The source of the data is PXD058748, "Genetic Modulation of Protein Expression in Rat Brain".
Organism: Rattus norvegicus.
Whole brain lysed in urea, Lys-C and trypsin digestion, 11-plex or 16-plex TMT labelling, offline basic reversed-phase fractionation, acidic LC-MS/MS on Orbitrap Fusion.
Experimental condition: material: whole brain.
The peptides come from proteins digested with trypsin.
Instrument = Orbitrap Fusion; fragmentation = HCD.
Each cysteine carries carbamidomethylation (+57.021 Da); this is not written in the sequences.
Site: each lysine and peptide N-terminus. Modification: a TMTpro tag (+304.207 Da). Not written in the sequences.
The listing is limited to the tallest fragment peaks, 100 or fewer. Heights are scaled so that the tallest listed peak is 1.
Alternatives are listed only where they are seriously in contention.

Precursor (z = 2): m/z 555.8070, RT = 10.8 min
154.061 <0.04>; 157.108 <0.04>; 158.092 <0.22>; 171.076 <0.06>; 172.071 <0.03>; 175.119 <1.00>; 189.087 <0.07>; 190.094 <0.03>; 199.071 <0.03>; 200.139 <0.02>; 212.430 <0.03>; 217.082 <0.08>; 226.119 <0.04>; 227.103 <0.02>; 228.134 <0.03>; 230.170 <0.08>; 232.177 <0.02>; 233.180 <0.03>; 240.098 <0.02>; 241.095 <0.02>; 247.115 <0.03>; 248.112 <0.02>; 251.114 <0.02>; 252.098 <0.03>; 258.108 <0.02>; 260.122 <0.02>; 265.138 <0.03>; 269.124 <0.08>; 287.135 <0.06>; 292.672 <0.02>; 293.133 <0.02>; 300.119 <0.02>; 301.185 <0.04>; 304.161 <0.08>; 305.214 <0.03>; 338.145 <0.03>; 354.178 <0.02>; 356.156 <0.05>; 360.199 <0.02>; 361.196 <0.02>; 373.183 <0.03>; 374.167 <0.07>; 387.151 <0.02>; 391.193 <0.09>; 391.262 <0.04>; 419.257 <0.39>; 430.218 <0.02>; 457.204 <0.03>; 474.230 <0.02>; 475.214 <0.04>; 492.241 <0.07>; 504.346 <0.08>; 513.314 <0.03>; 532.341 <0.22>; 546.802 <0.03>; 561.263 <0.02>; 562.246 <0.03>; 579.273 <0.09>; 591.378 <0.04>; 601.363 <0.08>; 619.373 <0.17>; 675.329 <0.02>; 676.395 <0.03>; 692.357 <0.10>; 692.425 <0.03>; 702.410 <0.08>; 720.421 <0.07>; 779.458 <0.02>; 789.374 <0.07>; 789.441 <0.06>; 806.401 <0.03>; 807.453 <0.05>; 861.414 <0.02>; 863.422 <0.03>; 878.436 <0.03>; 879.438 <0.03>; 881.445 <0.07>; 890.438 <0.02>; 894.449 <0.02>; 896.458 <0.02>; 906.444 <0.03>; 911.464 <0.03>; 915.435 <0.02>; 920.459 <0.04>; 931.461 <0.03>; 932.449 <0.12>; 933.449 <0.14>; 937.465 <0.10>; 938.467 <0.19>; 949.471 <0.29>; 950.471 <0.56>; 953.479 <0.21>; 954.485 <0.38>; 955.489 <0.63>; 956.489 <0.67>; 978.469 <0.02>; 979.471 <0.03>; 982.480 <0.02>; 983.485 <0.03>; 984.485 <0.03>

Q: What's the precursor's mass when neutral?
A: 1109.599 Da, from (m/z − 1.00728) × 2.

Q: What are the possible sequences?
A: NLSTSER (0.99)

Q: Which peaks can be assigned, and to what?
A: {"175.119": "y1", "419.257": "b1", "158.092": "y1-NH3", "532.341": "b2", "619.373": "b3", "692.357": "y6", "391.193": "y3", "579.273": "y5", "601.363": "b3-H2O", "504.346": "a2", "304.161": "y2", "702.410": "b4-H2O", "374.167": "y3-NH3", "492.241": "y4", "720.421": "b4", "789.441": "b5-H2O", "287.135": "y2-NH3", "807.453": "b5", "157.108": "y1-H2O", "475.214": "y4-NH3", "391.262": "a1", "591.378": "a3", "305.214": "whole tag", "562.246": "y5-NH3", "373.183": "y3-H2O", "692.425": "a4", "546.802": "p-H2O^2+", "675.329": "y6-NH3", "561.263": "y5-H2O", "779.458": "a5", "474.230": "y4-H2O"}